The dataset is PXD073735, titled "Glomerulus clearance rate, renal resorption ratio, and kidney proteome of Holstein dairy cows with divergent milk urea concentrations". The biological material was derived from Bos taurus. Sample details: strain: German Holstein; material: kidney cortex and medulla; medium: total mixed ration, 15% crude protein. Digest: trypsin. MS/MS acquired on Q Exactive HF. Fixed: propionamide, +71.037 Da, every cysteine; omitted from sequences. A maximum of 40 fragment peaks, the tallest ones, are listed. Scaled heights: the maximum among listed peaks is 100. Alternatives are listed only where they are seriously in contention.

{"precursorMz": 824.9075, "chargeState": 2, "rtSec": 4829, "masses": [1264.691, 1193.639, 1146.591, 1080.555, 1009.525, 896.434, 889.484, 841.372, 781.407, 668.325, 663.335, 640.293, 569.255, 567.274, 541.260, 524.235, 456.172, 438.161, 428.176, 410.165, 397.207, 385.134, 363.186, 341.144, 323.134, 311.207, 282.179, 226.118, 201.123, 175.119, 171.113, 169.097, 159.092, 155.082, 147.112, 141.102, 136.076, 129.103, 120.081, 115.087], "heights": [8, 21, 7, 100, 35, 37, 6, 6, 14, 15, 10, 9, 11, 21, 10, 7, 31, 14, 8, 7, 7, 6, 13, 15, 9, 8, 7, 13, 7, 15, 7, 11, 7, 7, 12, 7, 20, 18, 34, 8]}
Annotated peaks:
147.112: y1
363.186: y3
567.274: y5
668.325: y6
781.407: y7
896.434: y8
1009.525: y9
1080.555: y10
1193.639: y11
385.134: b4
456.172: b5
569.255: b6
640.293: b7
129.103: y1-H2O
438.161: b5-H2O
428.176: a5
541.260: a6
141.102: internal PA-CO
155.082: internal GP
169.097: internal PA
226.118: internal GPA
282.179: internal PAI
341.144: internal DGPA
120.081: imm F
Rank 1: DDGPAIAIDLTGFSEK
Certainty: near certain
Error: +0.8 ppm
Explained intensity: 77%
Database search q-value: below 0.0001
From protein: Plastin-1 (PLS1, A6H742)
Organism: Bos taurus
Stretches of unproven order: D1-P4, G12-F13, S14-E15